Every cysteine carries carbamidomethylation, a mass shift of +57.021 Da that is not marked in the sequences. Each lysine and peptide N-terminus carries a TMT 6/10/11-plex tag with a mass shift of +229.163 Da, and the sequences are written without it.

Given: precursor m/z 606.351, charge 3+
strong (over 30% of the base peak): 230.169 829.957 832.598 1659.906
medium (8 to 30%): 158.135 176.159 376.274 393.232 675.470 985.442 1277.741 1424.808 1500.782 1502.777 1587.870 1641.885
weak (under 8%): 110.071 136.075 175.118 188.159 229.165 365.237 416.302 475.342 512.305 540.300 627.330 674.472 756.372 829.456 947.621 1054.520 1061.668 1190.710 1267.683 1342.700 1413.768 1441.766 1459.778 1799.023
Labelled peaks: 376.274 (y1 +K) | 475.342 (y2 +V) | 832.598 (y3 +K) | 947.621 (y4 +D) | 1061.668 (y5 +N) | 1190.710 (y6 +E) | 1277.741 (y7 +S) | 1424.808 (y8 +F) | 393.232 (b1 +Y) | 540.300 (b2 +F) | 627.330 (b3 +S) | 756.372 (b4 +E) | 985.442 (b6 +ND) | 1342.700 (b7 +K) | 1441.766 (b8 +V) | 365.237 (a1) | 512.305 (a2) | 1413.768 (a8) | 136.075 (imm(Y)) | 230.169 (intact tag)
Ranked matches: {"YFSENDKVK": "99%"}
PTMs: only the fixed ones | Chemical formula: C75[13C]12H136N15[15N]3O23 | Matched intensity: 46% | Cleavages seen: 8 of 8 | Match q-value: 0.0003 | From protein: Inosine-5'-monophosphate dehydrogenase (NEMVEDRAFT_v1g177384, A7RG06) | Residues: 430-438 | Protein's organism: Nematostella vectensis | Measured neutral mass: 1816.031 Da | Residues the ladder does not order: none

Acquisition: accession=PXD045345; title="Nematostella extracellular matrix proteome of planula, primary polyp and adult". The sample was prepared from Nematostella vectensis. Experimental condition: material: decellularized mesoglea (extracellular matrix). Digestion of the proteins employed trypsin. The instrument in this experiment was Q Exactive.